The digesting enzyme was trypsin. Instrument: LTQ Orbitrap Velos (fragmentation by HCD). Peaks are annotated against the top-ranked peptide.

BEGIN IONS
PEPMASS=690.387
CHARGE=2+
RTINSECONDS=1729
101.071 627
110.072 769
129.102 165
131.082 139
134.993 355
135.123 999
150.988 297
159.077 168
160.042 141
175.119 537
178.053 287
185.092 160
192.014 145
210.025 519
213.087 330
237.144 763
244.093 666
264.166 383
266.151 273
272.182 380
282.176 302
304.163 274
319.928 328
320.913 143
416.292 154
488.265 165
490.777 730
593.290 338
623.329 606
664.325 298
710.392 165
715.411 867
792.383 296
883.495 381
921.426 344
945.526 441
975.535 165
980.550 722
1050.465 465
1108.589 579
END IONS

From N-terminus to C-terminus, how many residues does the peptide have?
11 amino acid residues.

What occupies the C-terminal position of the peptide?
That is lysine (K).

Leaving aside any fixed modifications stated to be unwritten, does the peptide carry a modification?
Yes, list a heavy SILAC label on K1, a heavy SILAC label on K9 and a heavy SILAC label on K11.

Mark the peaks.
{"y2 +EK(+6)": 282.176, "y3 +K(+6)": 416.292, "y8": 945.526, "y9 +Y": 1108.589, "y10++ +H": 623.329, "b2 +K(+6)H": 272.182, "y1-H2O": 135.123, "y2-H2O": 264.166, "b4-H2O": 488.265, "imm(H)": 110.072}

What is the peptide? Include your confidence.
K(+6)HYASEEIK(+6)EK(+6)
Match probability: 99%

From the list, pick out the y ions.
y2, y3, y8, y9 and y10.